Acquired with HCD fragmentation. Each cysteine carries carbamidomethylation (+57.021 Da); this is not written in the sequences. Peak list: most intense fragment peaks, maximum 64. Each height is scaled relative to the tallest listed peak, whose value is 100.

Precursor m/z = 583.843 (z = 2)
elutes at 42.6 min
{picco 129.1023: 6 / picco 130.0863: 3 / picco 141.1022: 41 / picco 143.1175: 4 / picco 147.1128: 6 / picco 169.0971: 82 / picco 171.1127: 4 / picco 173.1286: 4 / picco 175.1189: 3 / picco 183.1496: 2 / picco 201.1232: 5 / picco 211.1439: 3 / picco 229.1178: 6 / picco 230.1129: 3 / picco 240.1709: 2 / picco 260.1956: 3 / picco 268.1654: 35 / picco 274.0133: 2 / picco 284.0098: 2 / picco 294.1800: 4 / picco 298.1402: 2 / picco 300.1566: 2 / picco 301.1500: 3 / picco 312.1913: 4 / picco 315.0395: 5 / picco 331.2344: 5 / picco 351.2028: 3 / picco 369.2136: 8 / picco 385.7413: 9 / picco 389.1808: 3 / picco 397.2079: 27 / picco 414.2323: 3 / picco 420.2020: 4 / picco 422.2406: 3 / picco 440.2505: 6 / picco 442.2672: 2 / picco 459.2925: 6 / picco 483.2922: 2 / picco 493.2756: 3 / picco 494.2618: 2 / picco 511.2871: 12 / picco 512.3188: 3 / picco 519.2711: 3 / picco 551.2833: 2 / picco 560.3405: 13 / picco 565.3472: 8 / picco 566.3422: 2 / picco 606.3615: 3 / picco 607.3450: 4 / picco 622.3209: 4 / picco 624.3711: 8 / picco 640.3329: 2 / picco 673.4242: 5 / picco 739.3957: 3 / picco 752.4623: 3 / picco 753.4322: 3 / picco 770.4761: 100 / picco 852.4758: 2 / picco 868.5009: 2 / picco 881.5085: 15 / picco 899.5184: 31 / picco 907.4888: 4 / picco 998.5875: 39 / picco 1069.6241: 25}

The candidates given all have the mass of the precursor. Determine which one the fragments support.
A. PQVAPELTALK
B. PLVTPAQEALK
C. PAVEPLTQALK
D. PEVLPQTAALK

Answer C: PAVEPLTQALK.

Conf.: 0.99
Annotated peaks: 147.1128 y1 | 260.1956 y2 | 331.2344 y3 | 459.2925 y4 | 560.3405 y5 | 673.4242 y6 | 770.4761 y7 | 385.7413 y7 2+ | 899.5184 y8 | 998.5875 y9 | 1069.6241 y10 | 169.0971 b2 | 268.1654 b3 | 397.2079 b4 | 494.2618 b5 | 607.3450 b6 | 907.4888 b9 | 129.1023 y1-H2O | 130.0863 y1-NH3 | 442.2672 y4-NH3 | 752.4623 y7-H2O | 881.5085 y8-H2O | 141.1022 a2 | 240.1709 a3 | 369.2136 a4 | 143.1175 int. AV-CO | 171.1127 int. AV | 183.1496 int. PL-CO | 201.1232 int. VE-CO | 211.1439 int. PL | 229.1178 int. VE | 230.1129 int. TQ | 294.1800 int. PLT-H2O | 300.1566 int. AVE | 301.1500 int. TQA | 312.1913 int. PLT | 414.2323 int. LTQA | 440.2505 int. PLTQ | 511.2871 int. PLTQA | 624.3711 int. PLTQAL